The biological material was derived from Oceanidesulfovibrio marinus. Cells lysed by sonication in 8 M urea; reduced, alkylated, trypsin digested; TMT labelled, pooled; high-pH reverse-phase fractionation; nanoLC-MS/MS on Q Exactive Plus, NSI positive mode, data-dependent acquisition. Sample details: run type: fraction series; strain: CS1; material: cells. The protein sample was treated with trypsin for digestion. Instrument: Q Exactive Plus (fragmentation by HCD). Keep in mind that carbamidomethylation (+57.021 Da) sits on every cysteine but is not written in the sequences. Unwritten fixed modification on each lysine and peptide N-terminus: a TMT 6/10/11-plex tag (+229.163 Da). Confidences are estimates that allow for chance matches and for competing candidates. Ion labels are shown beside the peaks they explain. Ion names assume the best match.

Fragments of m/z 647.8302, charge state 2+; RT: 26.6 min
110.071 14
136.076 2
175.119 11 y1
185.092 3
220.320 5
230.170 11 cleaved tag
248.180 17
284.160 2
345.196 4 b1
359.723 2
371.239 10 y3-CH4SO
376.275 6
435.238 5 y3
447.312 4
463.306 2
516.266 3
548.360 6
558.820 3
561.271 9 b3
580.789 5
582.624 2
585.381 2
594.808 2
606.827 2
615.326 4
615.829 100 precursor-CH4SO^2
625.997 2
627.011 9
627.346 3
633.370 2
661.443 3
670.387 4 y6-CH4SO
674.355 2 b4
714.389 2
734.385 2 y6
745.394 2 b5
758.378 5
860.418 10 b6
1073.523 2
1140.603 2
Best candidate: DTDLADM[+15.9949]LR - 0.99
Modifications: oxidation on M7; Intensity explained: 60%; Bond coverage: 6 of 8